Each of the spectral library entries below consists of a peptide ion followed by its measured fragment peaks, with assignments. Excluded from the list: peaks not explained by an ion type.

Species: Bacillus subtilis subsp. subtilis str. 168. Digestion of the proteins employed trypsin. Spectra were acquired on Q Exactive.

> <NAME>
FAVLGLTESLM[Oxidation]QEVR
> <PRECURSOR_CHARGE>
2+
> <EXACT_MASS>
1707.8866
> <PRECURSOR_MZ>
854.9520
MZ & abundance % & Annotation \\
219.113 & 100 & b2 \\
318.182 & 79 & b3 \\
1278.634 & 52 & y11 \\
1108.529 & 44 & y9 \\
1214.641 & 37 & y11-CH4SO \\
120.081 & 36 & Imm-F \\
1044.535 & 30 & y9-CH4SO \\
175.119 & 28 & y1 \\
1007.484 & 26 & y8 \\
1391.729 & 21 & y12 \\
191.118 & 21 & a2 \\
878.435 & 18 & y7 \\
1221.621 & 12 & y10 \\
274.188 & 11 & y2 \\
1327.729 & 11 & y12-CH4SO \\
185.165 & 10 & int(VL-CO) \\
270.181 & 10 & int(VLG) \\
284.197 & 9 & int(AVL) \\
213.160 & 9 & int(VL) \\
102.056 & 9 & Imm-E \\
531.290 & 8 & y4 \\
215.139 & 8 & int(LT) \\
678.326 & 8 & y5 \\
Conf.: 99%

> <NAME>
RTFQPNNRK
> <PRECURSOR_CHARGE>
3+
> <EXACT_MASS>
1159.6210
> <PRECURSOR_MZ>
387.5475
MZ & abundance % & Annotation \\
129.102 & 100 & y1-H2O \\
405.225 & 66 & b3 \\
120.081 & 51 & Imm-F \\
628.352 & 49 & y5 \\
147.113 & 42 & y1 \\
101.071 & 35 & Imm-Q \\
258.156 & 30 & b2 \\
377.230 & 28 & a3 \\
130.086 & 20 & y1-NH3 \\
531.299 & 15 & y4 \\
112.087 & 15 & Imm-R-NH3 \\
514.278 & 14 & y4-NH3 \\
611.327 & 13 & y5-NH3 \\
505.287 & 12 & a4 \\
417.257 & 11 & y3 \\
533.284 & 10 & b4 \\
Conf.: 99%

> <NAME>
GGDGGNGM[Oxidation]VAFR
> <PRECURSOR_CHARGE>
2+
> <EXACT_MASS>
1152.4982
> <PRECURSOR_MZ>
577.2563
MZ & abundance % & Annotation \\
393.225 & 100 & y3 \\
175.119 & 99 & y1 \\
632.351 & 77 & y6-CH4SO \\
115.050 & 58 & b2 \\
696.349 & 56 & y6 \\
322.187 & 51 & y2 \\
492.293 & 46 & y4 \\
230.077 & 35 & b3 \\
158.093 & 28 & y1-NH3 \\
746.394 & 21 & y7-CH4SO \\
287.095 & 20 & b4 \\
269.088 & 18 & b4-H2O \\
860.440 & 17 & y9-CH4SO \\
803.410 & 17 & y8-CH4SO \\
810.399 & 13 & y7 \\
305.162 & 12 & y2-NH3 \\
Conf.: 99%